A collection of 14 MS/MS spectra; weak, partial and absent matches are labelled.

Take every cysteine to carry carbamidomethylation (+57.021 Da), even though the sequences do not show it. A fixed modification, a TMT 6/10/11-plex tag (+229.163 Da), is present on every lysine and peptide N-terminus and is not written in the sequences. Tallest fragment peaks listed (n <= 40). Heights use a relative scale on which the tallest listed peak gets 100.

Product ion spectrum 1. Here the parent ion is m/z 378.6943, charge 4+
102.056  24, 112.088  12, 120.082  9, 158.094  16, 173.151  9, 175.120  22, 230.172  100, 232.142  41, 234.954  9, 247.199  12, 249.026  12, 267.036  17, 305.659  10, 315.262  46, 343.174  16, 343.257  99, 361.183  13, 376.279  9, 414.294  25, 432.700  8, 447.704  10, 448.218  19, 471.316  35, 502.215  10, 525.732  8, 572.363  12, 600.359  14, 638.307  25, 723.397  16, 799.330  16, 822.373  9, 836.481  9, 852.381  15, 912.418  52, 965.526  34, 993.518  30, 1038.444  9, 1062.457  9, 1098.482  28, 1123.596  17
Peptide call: LAGELLEASEGR with a calcium ion in place of two protons (+37.947 Da) (unlocalised)
Estimated confidence: 90%
Protein: Small ribosomal subunit protein uS7 (rpsG, Q0K610)
Annotated peaks: 102.056 imm. E, 112.088 imm. R-NH3, 158.094 y(1)-NH3, 175.120 y(1), 230.172 cleaved tag, 232.142 y(2), 315.262 a(1), 343.174 y(3)-H2O, 343.257 b(1), 361.183 y(3), 414.294 b(2), 447.704 y(8)-H2O^2, 448.218 y(4), 471.316 b(3), 572.363 a(4), 600.359 b(4), 799.330 y(7), 912.418 y(8), 965.526 a(7), 993.518 b(7), 1098.482 y(10)

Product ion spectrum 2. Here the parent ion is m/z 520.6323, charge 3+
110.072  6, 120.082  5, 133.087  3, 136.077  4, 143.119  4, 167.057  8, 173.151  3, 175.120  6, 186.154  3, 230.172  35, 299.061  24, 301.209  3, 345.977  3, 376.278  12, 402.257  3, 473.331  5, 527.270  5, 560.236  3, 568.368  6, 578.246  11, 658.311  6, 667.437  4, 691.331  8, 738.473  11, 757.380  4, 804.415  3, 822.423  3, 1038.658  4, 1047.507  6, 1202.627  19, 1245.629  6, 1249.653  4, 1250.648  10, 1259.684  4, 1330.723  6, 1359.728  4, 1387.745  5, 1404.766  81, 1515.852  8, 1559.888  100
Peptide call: no confident match

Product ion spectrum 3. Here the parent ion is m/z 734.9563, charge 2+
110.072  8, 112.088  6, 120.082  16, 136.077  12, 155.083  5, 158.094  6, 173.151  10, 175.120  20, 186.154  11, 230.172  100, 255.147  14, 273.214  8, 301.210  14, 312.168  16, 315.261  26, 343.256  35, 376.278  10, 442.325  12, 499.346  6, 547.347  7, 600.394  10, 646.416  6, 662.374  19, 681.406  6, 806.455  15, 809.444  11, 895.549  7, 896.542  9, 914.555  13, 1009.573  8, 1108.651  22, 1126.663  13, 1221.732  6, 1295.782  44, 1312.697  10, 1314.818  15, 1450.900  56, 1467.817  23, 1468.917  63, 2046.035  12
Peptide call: unassigned

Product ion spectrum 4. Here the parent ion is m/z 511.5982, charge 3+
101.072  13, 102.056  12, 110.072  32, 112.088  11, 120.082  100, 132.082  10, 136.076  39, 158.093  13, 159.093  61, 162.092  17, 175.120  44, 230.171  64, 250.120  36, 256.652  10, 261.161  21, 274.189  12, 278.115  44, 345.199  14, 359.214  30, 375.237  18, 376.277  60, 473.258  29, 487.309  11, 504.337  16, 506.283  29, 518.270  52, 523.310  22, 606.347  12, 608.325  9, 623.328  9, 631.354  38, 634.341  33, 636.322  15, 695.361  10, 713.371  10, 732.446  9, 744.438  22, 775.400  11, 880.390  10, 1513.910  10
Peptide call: EFQW[+15.9949]GQHTVR
Estimated confidence: 15%
Alternative assignments: EFQWGQH[+15.9949]TVR (15%)
Annotated peaks for the first candidate: 101.072 imm. Q, 102.056 imm. E, 110.072 imm. H, 112.088 imm. R-NH3, 120.082 imm. F, 158.093 y(1)-NH3, 159.093 imm. W, 175.120 y(1), 230.171 cleaved tag, 256.652 y(4)^2, 274.189 y(2), 359.214 b(1), 375.237 y(3), 506.283 b(2), 606.347 a(3), 623.328 y(5)-NH3, 634.341 b(3)

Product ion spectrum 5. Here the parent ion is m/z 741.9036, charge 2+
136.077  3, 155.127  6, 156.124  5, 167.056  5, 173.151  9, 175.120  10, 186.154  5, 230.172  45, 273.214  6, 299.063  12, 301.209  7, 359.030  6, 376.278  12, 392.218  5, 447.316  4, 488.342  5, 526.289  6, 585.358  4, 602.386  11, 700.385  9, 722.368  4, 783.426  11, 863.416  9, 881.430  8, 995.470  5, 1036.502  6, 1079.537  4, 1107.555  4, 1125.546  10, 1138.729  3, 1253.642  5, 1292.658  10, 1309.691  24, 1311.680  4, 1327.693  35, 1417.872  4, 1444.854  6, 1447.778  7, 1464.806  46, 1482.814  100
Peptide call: not identified

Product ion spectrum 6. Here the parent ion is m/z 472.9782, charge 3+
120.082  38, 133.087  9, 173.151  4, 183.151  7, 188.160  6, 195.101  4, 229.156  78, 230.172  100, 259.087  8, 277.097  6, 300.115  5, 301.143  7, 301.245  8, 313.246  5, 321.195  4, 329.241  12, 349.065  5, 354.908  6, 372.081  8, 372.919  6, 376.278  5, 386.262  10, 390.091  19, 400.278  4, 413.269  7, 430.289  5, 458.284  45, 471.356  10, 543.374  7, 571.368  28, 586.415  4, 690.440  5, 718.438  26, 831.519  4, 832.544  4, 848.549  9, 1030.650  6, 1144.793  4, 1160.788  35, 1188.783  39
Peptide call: VEIFLKPI
Estimated confidence: 99%
Modifications: only the fixed ones; Bond coverage: 6 of 7; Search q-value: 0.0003; Protein: OmpA family protein (H16_A2944, Q0K7K1); Termini: one end was not made by the enzyme
Annotated peaks: 120.082 imm. F, 229.156 y(2), 230.172 cleaved tag, 301.245 a(1), 329.241 b(1), 430.289 a(2), 458.284 b(2), 471.356 int. LK, 543.374 a(3), 571.368 b(3), 586.415 y(3), 690.440 a(4), 718.438 b(4), 831.519 b(5), 1160.788 a(6), 1188.783 b(6)

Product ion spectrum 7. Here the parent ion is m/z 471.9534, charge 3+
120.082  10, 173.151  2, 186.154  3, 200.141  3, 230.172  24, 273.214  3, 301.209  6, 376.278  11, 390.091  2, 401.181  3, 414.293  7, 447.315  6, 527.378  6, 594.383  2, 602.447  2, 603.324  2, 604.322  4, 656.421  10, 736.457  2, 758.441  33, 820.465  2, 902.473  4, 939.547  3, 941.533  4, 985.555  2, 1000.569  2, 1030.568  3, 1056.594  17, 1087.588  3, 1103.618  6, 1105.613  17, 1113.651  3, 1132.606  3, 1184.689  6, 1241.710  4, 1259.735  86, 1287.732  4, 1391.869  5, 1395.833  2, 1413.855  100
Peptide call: ALLEAAFAK plus a sodium ion in place of a proton (+21.982 Da), site not determined
Estimated confidence: 40%
Annotated peaks: 120.082 imm. F, 230.172 cleaved tag, 273.214 a(1), 301.209 b(1), 376.278 y(1), 414.293 b(2), 447.315 y(2), 527.378 b(3), 594.383 y(3), 736.457 y(5), 1000.569 y(7), 1113.651 y(8), 1413.855 precursor

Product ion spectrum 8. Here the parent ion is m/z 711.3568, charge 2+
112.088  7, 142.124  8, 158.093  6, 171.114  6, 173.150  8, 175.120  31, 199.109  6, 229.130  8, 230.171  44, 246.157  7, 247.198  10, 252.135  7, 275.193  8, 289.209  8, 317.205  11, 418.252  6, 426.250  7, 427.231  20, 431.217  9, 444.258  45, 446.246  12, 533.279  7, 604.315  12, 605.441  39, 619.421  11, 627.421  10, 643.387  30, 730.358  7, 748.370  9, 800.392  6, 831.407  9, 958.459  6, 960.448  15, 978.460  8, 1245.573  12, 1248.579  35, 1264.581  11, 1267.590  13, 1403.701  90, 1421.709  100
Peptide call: no peptide assigned

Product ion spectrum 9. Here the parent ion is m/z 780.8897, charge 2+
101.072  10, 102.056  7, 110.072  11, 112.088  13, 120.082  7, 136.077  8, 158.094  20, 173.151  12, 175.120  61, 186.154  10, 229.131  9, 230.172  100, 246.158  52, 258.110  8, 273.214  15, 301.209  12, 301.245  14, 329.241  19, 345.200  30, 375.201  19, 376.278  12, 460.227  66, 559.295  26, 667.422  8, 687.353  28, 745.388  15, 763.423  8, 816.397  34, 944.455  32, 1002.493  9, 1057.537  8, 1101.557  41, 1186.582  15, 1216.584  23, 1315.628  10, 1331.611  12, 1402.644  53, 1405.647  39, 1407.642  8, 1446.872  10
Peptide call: DDVQEQLEQ[+0.9840]AR
Estimated confidence: 99%
Modifications: deamidation on Q9; Bond coverage: 10 of 10; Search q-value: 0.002; Protein: peptidylprolyl isomerase (H16_A1514, Q0KBH5)
Annotated peaks: 101.072 imm. Q, 102.056 imm. E, 112.088 imm. R-NH3, 158.094 y(1)-NH3, 175.120 y(1), 229.131 y(2)-NH3, 230.172 cleaved tag, 246.158 y(2), 258.110 int. QE, 345.200 b(1), 375.201 y(3), 460.227 b(2), 559.295 b(3), 687.353 b(4), 745.388 y(6), 816.397 b(5), 944.455 b(6), 1002.493 y(8), 1057.537 b(7), 1101.557 y(9), 1186.582 b(8), 1216.584 y(10), 1315.628 b(9)

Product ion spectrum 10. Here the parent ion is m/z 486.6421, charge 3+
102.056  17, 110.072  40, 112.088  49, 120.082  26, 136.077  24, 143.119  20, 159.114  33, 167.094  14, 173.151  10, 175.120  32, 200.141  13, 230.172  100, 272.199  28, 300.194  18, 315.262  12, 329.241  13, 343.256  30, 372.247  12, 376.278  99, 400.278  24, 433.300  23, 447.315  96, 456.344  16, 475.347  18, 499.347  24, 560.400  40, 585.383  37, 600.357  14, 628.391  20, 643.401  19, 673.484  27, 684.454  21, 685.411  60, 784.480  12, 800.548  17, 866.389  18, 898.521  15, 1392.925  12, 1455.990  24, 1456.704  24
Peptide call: VAVQ[+0.9840]GVNIAK
Estimated confidence: 99%
Modifications: deamidation on Q4; Bond coverage: 9 of 9; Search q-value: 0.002; Protein: Large ribosomal subunit protein uL24 (rplX, Q0K630)
Annotated peaks: 230.172 cleaved tag, 329.241 b(1), 376.278 y(1), 400.278 b(2), 447.315 y(2), 499.347 b(3), 560.400 y(3), 628.391 b(4), 685.411 b(5), 784.480 b(6), 898.521 b(7)

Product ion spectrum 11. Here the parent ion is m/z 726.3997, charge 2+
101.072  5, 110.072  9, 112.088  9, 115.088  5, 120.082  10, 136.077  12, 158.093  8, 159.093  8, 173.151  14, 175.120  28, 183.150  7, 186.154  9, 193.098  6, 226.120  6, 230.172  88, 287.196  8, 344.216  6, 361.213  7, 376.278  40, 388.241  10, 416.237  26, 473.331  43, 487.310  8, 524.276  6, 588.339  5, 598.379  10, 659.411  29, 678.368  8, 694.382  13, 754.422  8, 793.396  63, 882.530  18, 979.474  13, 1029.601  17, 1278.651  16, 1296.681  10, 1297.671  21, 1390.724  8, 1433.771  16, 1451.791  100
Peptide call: GQ[+0.9840]VYDWPK
Estimated confidence: 99%
Modifications: deamidation on Q2; Bond coverage: 6 of 7; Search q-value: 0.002; Protein: Aconitate hydratase (acnA, Q0K8F1)
Annotated peaks: 136.077 imm. Y, 159.093 imm. W, 230.172 cleaved tag, 287.196 b(1), 376.278 y(1), 388.241 a(2), 416.237 b(2), 473.331 y(2), 487.310 a(3), 659.411 y(3), 678.368 b(4), 793.396 b(5), 979.474 b(6)

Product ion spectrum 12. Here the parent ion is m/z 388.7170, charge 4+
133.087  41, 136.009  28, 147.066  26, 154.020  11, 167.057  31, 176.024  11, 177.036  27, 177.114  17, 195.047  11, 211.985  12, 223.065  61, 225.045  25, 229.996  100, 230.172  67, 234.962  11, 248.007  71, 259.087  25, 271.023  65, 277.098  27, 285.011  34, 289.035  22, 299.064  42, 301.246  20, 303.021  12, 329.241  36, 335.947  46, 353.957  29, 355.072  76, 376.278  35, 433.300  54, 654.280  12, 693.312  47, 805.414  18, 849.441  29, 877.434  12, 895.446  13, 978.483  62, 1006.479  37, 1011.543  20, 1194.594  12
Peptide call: unassigned

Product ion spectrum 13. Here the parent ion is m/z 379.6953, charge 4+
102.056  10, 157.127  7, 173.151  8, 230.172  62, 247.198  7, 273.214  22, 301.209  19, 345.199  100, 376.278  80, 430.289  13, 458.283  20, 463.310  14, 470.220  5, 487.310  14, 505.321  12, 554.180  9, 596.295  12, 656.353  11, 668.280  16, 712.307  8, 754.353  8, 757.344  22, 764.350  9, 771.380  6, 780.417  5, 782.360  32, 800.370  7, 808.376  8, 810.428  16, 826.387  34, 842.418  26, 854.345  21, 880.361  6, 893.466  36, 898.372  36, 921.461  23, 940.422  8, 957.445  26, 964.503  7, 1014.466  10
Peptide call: DLTDADLEK plus a calcium ion in place of two protons (+37.947 Da), site not determined
Estimated confidence: 90%
Protein: Small ribosomal subunit protein uS13 (rpsM, Q0K642)
Annotated peaks: 102.056 imm. E, 230.172 cleaved tag, 345.199 b(1), 376.278 y(1), 430.289 a(2), 458.283 b(2), 470.220 y(6)-H2O^2, 487.310 y(2)-H2O, 505.321 y(2), 656.353 b(4)-H2O, 754.353 y(4)-NH3, 771.380 y(4), 842.418 y(5), 880.361 b(6)-H2O, 898.372 b(6), 940.422 y(6)-NH3, 957.445 y(6)

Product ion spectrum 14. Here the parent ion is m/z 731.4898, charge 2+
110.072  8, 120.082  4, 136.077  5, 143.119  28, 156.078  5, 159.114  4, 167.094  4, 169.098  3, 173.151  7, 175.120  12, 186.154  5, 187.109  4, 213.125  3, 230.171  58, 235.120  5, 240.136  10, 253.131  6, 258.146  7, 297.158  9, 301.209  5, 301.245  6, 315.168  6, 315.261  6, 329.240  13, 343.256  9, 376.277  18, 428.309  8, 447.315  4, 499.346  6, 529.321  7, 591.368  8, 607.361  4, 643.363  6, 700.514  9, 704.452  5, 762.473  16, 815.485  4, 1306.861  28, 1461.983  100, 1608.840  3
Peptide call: LKPAFAK
Estimated confidence: 70%
Annotated peaks: 120.082 imm. F, 230.171 cleaved tag, 315.261 a(1), 343.256 b(1), 376.277 y(1), 447.315 y(2), 700.514 b(2), 762.473 y(5), 1461.983 precursor

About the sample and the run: The sample was taken from Cupriavidus necator H16. Cleaved with trypsin. Instrument: Q Exactive. Processing: isotope clusters collapsed and converted to charge 1; other peaks left as measured.